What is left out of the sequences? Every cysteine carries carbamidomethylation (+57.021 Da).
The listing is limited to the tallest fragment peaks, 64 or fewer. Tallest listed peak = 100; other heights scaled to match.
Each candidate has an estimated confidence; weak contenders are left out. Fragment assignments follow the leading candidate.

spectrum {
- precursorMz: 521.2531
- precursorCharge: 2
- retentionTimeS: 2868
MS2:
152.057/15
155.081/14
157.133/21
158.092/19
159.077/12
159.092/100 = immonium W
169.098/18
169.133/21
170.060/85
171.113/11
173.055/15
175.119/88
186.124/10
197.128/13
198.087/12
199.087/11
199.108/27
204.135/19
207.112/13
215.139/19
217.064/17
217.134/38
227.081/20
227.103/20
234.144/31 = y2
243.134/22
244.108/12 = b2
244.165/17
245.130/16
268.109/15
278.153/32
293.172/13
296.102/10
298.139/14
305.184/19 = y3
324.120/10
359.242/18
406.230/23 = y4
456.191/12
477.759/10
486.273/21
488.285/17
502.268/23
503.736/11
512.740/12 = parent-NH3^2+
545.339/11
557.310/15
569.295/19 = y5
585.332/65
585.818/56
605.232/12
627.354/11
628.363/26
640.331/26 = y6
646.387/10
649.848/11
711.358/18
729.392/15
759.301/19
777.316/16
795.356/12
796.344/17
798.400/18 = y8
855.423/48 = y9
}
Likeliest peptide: WGSAAYTASK
Estimated probability: 0.99
Not ruled out: none
Calculated mass: 1040.4927 Da
Mass error: -1.0 ppm
Backbone bonds with an ion: 7 of 9
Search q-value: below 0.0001
Protein match: Oxidoreductase, short chain dehydrogenase/reductase family (SPO2409, Q5LQS9)
Residues: 155-164
Taxon: Ruegeria pomeroyi
Precursor neutral mass: 1040.492 Da
Order not fixed by the main ion series: S3-A4, S9-K10

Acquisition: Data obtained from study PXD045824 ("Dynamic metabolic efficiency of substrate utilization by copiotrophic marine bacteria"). Species in the dataset: Alteromonas macleodii and Ruegeria pomeroyi DSS-3. Experimental condition: strain: DSS-3; material: cells; medium: glucose + acetate. Protein cleavage by trypsin. Acquisition instrument: Orbitrap Fusion.